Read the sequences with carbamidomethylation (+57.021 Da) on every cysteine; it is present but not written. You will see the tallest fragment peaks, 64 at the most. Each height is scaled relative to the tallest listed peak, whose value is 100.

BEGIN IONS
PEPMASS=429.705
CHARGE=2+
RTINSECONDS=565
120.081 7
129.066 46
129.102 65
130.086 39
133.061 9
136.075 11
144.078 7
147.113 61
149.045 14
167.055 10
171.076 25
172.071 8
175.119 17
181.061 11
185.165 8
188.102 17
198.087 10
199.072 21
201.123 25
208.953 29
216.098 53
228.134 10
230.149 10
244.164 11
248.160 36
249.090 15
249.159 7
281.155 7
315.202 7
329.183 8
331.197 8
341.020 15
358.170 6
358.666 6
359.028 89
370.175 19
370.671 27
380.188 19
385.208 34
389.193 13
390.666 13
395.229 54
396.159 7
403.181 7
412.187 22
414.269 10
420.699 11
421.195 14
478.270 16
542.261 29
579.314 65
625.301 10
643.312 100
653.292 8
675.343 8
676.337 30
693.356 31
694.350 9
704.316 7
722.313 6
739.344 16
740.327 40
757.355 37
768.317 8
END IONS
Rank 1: TNTM(ox)FTK, 0.99
Formula: C36H59N9O13S | Calculated mass: 857.3953 Da | Share of listed intensity explained: 57% | Cleavages seen: 6 of 6 | Neutral mass: 857.395 Da | Residues the ladder does not order: none
Matched peaks: 147.113 (y1); 248.160 (y2); 395.229 (y3); 542.261 (y4); 643.312 (y5); 757.355 (y6); 216.098 (b2); 129.102 (y1-18); 130.086 (y1-17); 230.149 (y2-18); 579.314 (y5-64); 625.301 (y5-18); 693.356 (y6-64); 739.344 (y6-18); 740.327 (y6-17); 370.175 (y6-18^2); 370.671 (y6-17^2); 198.087 (b2-18); 199.072 (b2-17); 188.102 (a2); 420.699 (precursor-18^2); 421.195 (precursor-17^2); 249.090 (int. TM(ox)); 396.159 (int. TM(ox)F); 120.081 (immonium F)

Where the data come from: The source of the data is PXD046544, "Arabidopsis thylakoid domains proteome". Organism: Arabidopsis thaliana. Conditions of this sample: strain: Col-0; genotype: wild type; material: thylakoid grana fraction. The protein sample was treated with trypsin for digestion. Which instrument and fragmentation? Q Exactive and HCD.